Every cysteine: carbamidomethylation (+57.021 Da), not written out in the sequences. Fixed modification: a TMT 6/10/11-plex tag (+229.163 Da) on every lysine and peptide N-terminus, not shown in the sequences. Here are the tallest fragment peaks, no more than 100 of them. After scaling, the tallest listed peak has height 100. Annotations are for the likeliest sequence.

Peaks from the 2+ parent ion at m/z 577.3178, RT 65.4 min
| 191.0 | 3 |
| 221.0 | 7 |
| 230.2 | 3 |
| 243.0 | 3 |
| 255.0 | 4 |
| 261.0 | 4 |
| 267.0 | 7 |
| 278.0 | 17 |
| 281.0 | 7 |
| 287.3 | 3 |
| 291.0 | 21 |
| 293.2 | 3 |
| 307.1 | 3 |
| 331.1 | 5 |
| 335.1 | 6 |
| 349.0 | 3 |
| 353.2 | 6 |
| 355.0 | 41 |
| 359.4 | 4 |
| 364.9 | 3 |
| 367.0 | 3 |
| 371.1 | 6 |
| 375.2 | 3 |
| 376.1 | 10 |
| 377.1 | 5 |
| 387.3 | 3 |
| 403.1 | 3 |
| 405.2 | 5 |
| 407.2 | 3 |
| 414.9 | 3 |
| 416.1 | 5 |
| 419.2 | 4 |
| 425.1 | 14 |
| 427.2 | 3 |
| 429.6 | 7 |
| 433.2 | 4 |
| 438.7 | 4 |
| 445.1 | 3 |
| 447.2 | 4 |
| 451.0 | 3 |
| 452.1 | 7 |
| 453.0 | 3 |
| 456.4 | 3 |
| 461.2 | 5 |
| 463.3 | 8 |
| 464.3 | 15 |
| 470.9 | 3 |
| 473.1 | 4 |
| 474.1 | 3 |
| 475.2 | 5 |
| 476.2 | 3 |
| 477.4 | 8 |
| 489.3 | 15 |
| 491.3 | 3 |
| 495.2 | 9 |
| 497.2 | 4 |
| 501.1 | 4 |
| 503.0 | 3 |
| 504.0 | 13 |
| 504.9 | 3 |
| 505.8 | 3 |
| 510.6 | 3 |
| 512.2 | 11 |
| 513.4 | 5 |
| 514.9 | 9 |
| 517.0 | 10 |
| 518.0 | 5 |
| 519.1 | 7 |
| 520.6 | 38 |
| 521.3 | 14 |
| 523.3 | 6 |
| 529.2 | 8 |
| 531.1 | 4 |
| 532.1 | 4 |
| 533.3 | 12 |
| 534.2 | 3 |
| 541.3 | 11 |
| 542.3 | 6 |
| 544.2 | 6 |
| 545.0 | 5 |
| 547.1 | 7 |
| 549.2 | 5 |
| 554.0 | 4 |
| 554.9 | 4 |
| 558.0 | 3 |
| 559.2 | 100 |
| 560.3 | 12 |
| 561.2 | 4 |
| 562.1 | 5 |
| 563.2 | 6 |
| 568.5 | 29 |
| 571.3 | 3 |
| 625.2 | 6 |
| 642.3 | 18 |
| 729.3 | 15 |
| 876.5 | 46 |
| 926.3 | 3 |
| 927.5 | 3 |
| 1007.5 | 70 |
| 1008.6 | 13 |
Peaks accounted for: y2 = 278.0; y3 = 425.1; y4 = 512.2; y5 = 625.2; b1 = 416.1; b2 = 529.2; b3 = 642.3; b4 = 729.3; b5 = 876.5; b6 = 1007.5; y2-17 = 261.0; y3-18 = 407.2; y4-17 = 495.2; parent-18^2 = 568.5; b6+i = 1008.6
Top hit: WILSFMQ
Estimated confidence: 0.98
Modified residues: only the fixed ones; Formula: C53[13C]4H85N10[15N]O12S; Precursor error: +0.5 ppm; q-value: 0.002; From protein: Isoleucine--tRNA ligase, cytoplasmic (IARS1, P41252); Location: 695-701; Species: Homo sapiens; Residues the ladder does not order: none

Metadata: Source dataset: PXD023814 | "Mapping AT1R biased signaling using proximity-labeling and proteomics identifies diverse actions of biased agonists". The sample was obtained from Homo sapiens. The study maps proteins near the angiotensin II type 1 receptor (AT1R) after stimulation with six ligands of different bias (full agonist, partial agonist, G protein-biased and beta-arrestin-biased agonists) at 90 s, 10 min and 60 min, using APEX peroxidase proximity labeling in receptor-overexpressing cells. Biotinylated proteins were enriched and quantified by multiplexed TMT proteomics, with four independent experiments per time point. Experimental condition: material: cells (streptavidin-enriched proximity-labeled proteins); genotype: doxycycline-inducible AT1R-APEX overexpression; extract: biotin-streptavidin enrichment; method: TMT multiplexed labeling, Orbitrap. Protein digestion was performed with trypsin. These are CID spectra. Low-resolution MS/MS; allow 0.5 m/z on fragment masses.